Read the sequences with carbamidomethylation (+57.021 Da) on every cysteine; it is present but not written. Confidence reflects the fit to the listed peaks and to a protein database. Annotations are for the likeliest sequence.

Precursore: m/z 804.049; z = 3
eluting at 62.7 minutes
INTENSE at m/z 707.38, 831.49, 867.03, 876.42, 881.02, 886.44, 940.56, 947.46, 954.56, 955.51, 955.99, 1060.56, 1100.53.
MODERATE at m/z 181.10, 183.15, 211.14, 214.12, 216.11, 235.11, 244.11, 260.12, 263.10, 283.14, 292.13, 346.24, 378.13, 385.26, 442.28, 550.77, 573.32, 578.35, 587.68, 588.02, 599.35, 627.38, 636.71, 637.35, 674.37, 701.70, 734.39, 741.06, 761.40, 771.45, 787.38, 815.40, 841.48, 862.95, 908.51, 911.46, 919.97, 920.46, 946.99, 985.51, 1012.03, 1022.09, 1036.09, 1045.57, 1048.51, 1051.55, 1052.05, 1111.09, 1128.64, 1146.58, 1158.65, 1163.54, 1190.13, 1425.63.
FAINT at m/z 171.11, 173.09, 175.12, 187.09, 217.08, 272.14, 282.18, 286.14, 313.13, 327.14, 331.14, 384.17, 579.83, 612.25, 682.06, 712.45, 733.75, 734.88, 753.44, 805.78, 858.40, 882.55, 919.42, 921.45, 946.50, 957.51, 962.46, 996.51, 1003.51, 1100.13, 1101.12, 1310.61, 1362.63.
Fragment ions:
- y1, 175.12
- b2, 214.12
- internal-AVD, 286.14
- internal-DFD, 378.13
- y3, 385.26
- y4, 442.28
- b11(2+), 550.77
- y5, 573.32
- y6, 674.37
- y7, 761.40
- b8, 815.40
- y8, 876.42
- b9, 886.44
- y9, 947.46
- a10, 957.51
- b10, 985.51
- y10, 1048.51
- b11, 1100.53
- y11, 1163.54
- y12, 1310.61
- b13, 1362.63
- y13, 1425.63
Interpretation: VNSGRDSVAVDFDTADSTMGPLR (prob. 0.99)
Modified residues: none; Monoisotopic mass: 2409.1231 Da; Backbone bonds with an ion: 15 of 22; Protein match: Adhesin domain-containing protein (Esi_0024_0144, D8LJ91)

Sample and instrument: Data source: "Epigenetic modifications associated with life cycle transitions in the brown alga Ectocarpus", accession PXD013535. The origin of the sample is Ectocarpus siliculosus. Experimental condition: strain: Ec32; material: histones from isolated nuclei; extract: acid-extracted histones, SDS-PAGE gel band, protease digest. Digestion was done with trypsin. For these measurements the instrument was Q Exactive HF-X and fragmentation was done by HCD.